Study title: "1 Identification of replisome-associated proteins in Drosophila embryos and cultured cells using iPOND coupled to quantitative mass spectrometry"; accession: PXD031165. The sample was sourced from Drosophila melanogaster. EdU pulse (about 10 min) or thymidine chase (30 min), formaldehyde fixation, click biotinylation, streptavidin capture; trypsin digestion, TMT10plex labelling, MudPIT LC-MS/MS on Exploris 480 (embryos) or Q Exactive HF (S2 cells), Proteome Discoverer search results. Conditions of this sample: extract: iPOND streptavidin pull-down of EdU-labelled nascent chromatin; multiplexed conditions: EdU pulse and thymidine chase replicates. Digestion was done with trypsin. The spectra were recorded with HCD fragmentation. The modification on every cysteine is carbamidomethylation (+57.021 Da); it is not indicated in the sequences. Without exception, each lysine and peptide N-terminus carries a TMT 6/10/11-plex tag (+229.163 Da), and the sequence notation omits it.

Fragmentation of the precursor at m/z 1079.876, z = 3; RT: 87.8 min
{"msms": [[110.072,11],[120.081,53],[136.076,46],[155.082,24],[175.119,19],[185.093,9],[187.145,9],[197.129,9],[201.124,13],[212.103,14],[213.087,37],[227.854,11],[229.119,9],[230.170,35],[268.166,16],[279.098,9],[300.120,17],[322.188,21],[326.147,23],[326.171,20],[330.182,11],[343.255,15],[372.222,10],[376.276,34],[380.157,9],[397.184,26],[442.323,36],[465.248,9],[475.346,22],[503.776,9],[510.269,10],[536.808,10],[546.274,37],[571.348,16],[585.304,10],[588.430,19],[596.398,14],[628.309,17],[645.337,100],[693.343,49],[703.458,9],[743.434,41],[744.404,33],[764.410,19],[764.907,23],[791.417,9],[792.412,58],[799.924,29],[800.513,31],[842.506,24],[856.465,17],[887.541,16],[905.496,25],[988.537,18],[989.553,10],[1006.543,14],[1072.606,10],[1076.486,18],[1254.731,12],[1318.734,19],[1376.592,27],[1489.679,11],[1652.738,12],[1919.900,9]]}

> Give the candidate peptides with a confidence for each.
* IVPGM[Oxidation]VFTVEPGIYIGQDCGDVPPEFR, 99%

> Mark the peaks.
120.08 (imm F), 136.08 (imm Y), 175.12 (y1), 230.17 (whole tag), 268.17 (int(PGI)), 322.19 (y2), 326.17 (int(VEP)), 343.26 (b1), 442.32 (b2), 596.40 (b4), 628.31 (y5-NH3), 645.34 (y5), 743.43 (b5), 744.40 (y6), 842.51 (b6), 1072.61 (b8-H2O), 1076.49 (y9), 1254.73 (b10-CH4SO), 1318.73 (b10), 1376.59 (y12), 1489.68 (y13), 1652.74 (y14), 1919.90 (y17)